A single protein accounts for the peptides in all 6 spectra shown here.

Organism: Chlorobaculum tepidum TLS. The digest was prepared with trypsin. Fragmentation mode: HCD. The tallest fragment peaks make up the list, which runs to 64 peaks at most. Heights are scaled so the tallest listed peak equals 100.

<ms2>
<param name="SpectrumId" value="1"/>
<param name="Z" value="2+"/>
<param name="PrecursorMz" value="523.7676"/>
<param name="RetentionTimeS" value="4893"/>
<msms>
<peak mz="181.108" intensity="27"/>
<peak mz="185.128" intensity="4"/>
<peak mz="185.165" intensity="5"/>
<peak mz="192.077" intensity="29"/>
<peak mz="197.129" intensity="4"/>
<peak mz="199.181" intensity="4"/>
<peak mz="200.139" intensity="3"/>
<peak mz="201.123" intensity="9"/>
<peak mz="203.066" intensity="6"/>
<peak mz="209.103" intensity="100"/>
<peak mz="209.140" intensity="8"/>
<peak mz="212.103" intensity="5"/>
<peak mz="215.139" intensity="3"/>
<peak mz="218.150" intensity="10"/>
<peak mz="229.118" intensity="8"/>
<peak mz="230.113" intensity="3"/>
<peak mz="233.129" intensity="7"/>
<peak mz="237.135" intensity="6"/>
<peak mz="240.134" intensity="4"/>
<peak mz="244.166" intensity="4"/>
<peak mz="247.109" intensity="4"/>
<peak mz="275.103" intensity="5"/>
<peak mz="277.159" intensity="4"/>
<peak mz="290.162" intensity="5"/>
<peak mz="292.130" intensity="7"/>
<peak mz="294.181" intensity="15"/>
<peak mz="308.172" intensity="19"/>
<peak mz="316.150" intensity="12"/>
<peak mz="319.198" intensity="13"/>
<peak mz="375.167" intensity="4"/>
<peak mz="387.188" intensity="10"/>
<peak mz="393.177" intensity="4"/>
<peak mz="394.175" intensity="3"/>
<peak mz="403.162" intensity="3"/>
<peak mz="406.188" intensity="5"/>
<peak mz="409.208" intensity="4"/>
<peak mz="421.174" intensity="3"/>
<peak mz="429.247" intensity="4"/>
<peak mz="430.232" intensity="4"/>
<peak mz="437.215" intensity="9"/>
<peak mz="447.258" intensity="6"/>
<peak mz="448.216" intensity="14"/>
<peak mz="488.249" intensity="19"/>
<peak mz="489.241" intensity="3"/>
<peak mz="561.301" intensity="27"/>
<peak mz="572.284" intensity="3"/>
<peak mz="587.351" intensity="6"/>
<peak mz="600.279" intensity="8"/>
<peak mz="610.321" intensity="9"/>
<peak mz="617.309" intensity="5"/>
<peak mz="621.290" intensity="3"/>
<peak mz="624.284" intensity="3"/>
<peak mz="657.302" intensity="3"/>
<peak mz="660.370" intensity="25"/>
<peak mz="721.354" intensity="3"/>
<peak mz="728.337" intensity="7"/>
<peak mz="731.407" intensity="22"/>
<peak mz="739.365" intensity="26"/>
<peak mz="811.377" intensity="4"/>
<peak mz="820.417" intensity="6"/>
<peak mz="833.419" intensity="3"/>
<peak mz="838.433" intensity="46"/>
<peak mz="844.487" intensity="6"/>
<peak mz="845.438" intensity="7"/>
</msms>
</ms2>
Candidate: AHVEYQTAK (prob. 99%)
Matched peaks:
  209.103 b2
  838.433 y7
  181.108 a2
  739.365 y6
  308.172 b3
  488.249 y8^2+
  319.198 y3
  218.150 y2
  610.321 y5
  437.215 b4
  201.123 y2-NH3
  229.118 internal VE
  600.279 b5
  209.140 internal HV-CO
  292.130 internal YQ
  728.337 b6
  447.258 y4
  237.135 internal HV
  820.417 y7-H2O
  290.162 b3-H2O
  212.103 internal QT-H2O
  406.188 b7-H2O^2+
  429.247 y4-H2O
  811.377 b7-H2O
  430.232 y4-NH3
  393.177 internal YQT
  375.167 internal YQT-H2O
  572.284 a5
  721.354 y6-H2O
  421.174 internal EYQ
  403.162 internal EYQ-H2O
  230.113 internal QT
  200.139 y2-H2O

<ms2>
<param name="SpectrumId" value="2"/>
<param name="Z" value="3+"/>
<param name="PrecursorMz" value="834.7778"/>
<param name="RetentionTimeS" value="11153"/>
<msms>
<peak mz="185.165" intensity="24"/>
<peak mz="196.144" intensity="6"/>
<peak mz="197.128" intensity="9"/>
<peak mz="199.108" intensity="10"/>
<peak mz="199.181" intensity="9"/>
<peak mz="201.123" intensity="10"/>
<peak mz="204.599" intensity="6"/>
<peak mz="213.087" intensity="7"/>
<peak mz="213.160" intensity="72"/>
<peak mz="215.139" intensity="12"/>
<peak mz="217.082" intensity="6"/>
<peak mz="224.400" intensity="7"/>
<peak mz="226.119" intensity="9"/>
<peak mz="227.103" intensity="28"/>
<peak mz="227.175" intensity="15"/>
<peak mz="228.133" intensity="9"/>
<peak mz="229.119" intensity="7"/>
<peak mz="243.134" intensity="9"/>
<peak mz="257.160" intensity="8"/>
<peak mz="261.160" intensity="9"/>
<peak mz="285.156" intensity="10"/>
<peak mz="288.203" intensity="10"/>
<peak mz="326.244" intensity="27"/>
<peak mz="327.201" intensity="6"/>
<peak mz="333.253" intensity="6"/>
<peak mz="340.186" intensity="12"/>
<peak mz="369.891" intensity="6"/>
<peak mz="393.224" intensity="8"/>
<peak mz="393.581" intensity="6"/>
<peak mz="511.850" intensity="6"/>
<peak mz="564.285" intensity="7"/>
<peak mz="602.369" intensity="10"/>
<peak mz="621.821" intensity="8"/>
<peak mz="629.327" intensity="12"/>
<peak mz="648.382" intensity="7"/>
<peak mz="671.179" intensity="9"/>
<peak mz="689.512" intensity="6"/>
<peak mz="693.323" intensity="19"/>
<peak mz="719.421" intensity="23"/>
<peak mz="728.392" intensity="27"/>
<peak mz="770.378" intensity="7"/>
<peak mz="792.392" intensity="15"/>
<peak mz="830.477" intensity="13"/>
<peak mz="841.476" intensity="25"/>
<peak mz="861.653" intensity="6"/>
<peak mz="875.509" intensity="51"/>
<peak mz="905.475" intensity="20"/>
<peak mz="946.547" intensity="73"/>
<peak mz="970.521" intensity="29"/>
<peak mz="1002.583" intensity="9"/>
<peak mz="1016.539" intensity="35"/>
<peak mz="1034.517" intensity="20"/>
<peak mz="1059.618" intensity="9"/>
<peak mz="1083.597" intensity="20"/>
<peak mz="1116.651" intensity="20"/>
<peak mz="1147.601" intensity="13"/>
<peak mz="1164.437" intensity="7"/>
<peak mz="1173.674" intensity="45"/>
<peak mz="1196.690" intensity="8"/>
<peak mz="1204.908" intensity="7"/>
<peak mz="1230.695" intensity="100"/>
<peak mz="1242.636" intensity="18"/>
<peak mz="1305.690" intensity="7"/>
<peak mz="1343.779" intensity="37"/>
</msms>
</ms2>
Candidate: FLNKVDIADPELLELVEM(ox)ELR (prob. 99%)
Matched peaks:
  1016.539 b9
  970.521 y8-CH4SO
  728.392 y6-CH4SO
  841.476 y7-CH4SO
  905.475 y7
  1083.597 y9-CH4SO
  1034.517 y8
  693.323 y5
  1242.636 b11
  792.392 y6
  1147.601 y9
  830.477 b7
  629.327 y5-CH4SO
  602.369 b5
  288.203 y2
  261.160 b2
  621.821 b11^2+
  1196.690 y10-CH4SO
  564.285 y4

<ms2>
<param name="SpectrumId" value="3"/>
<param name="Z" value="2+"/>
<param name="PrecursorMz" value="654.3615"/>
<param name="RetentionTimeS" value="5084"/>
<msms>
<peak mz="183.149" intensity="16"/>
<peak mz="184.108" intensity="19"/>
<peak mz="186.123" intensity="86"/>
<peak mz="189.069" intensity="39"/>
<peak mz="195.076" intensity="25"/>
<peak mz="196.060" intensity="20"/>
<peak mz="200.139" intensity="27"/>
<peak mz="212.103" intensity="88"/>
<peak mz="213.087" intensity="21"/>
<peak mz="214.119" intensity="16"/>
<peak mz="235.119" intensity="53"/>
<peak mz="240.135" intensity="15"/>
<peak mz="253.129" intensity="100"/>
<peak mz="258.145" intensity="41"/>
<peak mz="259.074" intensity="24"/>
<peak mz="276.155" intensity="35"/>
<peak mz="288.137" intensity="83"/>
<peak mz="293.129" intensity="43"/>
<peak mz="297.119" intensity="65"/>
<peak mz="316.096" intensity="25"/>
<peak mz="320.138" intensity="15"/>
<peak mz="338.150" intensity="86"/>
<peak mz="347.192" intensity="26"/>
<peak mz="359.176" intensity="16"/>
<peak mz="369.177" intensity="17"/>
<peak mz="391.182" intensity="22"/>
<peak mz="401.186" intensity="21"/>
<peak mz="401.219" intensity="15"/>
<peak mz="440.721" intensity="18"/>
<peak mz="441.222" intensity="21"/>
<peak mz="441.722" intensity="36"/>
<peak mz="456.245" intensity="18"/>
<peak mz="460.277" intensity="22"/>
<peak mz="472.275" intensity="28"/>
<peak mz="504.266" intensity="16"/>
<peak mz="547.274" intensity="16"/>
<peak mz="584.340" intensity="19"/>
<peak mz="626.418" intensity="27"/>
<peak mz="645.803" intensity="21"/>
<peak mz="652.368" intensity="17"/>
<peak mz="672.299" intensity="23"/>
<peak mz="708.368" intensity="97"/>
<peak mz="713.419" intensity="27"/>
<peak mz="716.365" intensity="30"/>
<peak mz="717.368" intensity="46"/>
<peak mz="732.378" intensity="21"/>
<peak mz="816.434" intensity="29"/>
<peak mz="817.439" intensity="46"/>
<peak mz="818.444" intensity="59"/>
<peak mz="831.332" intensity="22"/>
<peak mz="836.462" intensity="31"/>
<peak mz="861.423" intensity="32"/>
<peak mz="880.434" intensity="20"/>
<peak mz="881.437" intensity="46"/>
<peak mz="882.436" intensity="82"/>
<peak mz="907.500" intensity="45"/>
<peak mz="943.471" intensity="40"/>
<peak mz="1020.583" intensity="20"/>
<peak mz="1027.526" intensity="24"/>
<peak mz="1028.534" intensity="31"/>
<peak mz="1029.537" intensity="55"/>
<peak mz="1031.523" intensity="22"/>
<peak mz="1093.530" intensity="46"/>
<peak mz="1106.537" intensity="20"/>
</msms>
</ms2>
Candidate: GMVIAKPGSITPH (prob. 99%)
Matched peaks:
  253.129 y2
  708.368 y7
  288.137 b3
  818.444 y8-H2O
  235.119 y2-H2O
  907.500 y9
  258.145 internal GSI
  189.069 b2
  836.462 y8
  1020.583 y10
  456.245 internal PGSIT
  240.135 internal GSI-H2O
  401.219 b4

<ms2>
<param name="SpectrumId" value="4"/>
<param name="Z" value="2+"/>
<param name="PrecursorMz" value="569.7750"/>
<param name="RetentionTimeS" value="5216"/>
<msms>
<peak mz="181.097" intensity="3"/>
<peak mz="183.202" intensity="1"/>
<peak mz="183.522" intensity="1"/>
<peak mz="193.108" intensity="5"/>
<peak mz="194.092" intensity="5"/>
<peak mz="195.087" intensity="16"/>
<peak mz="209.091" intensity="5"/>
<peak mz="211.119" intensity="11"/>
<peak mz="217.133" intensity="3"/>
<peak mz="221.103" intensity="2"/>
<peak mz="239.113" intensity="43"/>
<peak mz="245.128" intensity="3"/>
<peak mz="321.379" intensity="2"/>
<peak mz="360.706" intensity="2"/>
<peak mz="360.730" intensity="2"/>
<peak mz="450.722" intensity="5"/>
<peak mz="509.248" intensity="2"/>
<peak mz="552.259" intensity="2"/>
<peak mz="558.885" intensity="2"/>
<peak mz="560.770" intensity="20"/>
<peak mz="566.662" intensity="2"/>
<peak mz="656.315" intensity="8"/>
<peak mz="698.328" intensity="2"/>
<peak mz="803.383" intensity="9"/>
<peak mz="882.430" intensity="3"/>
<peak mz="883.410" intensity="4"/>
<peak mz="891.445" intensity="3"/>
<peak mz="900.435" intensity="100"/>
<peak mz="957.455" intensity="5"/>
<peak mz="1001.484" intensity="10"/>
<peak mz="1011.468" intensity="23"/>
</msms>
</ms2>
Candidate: HTPFFNGYR (prob. 99%)
Matched peaks:
  900.435 y7
  239.113 b2
  560.770 precursor-H2O^2+
  211.119 a2
  1001.484 y8
  803.383 y6
  656.315 y5
  450.722 y7^2+
  883.410 y7-NH3
  245.128 internal PF
  217.133 internal PF-CO
  509.248 y4
  221.103 b2-H2O

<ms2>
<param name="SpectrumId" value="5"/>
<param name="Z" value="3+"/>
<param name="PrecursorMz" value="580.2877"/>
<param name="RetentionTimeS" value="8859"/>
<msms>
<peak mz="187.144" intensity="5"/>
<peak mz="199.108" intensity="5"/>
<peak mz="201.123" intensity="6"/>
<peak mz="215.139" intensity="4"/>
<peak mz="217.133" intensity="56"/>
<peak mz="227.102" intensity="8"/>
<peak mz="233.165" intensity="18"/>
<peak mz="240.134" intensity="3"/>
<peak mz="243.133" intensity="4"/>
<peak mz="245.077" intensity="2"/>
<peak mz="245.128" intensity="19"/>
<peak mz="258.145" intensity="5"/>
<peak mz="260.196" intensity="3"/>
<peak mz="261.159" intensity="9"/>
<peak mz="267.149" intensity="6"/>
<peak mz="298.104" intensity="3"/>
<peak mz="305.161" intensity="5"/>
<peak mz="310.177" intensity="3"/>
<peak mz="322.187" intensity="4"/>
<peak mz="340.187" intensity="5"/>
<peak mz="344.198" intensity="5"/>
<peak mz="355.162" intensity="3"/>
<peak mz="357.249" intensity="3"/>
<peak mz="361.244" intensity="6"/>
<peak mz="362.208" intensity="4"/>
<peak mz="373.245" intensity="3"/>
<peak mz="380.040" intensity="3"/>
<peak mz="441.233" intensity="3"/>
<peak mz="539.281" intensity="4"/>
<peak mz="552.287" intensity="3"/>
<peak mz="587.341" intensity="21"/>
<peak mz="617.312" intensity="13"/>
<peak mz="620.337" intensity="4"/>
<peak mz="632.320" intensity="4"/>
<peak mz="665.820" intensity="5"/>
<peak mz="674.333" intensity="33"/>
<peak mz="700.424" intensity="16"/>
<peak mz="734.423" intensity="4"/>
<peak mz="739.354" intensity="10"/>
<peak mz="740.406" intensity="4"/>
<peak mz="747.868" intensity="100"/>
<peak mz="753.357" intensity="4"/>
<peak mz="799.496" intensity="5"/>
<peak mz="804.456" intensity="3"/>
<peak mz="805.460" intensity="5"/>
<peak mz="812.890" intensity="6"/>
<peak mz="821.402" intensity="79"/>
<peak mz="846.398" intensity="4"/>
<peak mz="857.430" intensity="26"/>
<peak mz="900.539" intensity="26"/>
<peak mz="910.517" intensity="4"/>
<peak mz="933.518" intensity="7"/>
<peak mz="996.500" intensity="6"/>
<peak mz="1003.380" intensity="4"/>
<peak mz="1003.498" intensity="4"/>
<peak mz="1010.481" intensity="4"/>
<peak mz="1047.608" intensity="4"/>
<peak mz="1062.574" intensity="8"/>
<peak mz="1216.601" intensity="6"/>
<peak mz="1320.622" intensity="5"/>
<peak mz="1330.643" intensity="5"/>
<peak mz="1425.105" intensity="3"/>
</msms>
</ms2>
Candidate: PFFNGYRPQFYFR (prob. 99%)
Matched peaks:
  747.868 y11^2+
  821.402 y12^2+
  217.133 a2
  674.333 y10^2+
  857.430 y6
  245.128 b2
  617.312 y9^2+
  739.354 y11-NH3^2+
  812.890 y12-NH3^2+
  996.500 y7-NH3
  1216.601 y9-NH3
  305.161 y2-NH3
  665.820 y10-NH3^2+
  1330.643 y10-NH3
  632.320 y4
  322.187 y2

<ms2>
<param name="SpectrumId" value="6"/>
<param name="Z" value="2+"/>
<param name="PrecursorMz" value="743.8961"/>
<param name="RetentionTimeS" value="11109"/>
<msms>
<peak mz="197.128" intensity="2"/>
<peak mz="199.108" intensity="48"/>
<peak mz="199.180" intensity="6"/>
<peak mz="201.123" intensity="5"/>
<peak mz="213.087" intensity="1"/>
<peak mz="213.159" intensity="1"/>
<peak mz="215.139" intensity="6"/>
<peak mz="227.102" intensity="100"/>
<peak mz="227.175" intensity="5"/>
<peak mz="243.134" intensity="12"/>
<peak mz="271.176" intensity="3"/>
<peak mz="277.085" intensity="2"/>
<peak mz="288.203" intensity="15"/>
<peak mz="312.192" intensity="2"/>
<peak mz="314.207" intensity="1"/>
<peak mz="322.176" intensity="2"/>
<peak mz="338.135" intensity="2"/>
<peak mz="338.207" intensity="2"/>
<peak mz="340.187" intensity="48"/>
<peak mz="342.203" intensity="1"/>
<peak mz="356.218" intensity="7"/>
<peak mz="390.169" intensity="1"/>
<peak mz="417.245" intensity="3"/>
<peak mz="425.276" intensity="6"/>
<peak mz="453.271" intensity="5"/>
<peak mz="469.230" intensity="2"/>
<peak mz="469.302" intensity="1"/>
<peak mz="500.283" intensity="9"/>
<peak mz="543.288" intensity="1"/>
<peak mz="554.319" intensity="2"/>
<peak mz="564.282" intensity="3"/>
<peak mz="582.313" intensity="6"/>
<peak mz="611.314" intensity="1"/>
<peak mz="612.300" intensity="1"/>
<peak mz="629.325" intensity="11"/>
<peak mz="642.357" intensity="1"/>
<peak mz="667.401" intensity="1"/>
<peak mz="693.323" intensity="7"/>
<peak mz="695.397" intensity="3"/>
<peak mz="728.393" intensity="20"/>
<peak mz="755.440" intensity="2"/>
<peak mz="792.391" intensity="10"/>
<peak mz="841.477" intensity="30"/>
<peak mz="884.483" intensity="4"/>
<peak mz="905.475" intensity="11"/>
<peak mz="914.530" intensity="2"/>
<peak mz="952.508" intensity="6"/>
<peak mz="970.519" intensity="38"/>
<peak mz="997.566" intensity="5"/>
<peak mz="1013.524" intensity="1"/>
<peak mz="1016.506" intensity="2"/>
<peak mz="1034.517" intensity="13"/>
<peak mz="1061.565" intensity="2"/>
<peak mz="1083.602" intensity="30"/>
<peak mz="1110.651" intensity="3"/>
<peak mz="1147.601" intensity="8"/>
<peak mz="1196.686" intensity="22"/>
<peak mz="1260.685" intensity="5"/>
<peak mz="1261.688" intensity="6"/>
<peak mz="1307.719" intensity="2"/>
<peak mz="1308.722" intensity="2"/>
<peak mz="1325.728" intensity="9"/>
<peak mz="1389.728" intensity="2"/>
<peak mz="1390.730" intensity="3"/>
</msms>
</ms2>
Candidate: PELLELVEM(ox)ELR (prob. 99%)
Matched peaks:
  227.102 b2
  340.187 b3
  199.108 a2
  970.519 y8-CH4SO
  1083.602 y9-CH4SO
  841.477 y7-CH4SO
  1196.686 y10-CH4SO
  728.393 y6-CH4SO
  288.203 y2
  1034.517 y8
  243.134 internal EL
  629.325 y5-CH4SO
  905.475 y7
  792.391 y6
  1325.728 y11-CH4SO
  500.283 y4-CH4SO
  1147.601 y9
  693.323 y5
  356.218 internal ELL
  582.313 b5
  199.180 internal LL-CO
  425.276 a4
  215.139 internal EL-CO
  1261.688 y10 13C
  453.271 b4
  1260.685 y10
  227.175 internal LL
  417.245 y3
  271.176 y2-NH3
  564.282 y4
  695.397 b6
  1390.730 y11 13C
  1389.728 y11
  277.085 internal EM(ox)
  554.319 a5
  312.192 a3
  1016.506 y8-H2O
  338.207 internal ELL-H2O
  322.176 b3-H2O
  469.302 internal LLEL
  667.401 a6
  342.203 internal ELV
  213.159 internal LV
  390.169 internal M(ox)EL

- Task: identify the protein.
  Elongation factor Tu (tuf, Q8KAH0).

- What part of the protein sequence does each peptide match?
  AHVEYQTAK (66-74), FLNKVDIADPELLELVEMELR (134-154), PELLELVEMELR (143-154), GMVIAKPGSITPH (289-301), HTPFFNGYR (319-327), PFFNGYRPQFYFR (321-333).

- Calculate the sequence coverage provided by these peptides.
  A total of 58 of 393 residues (15%).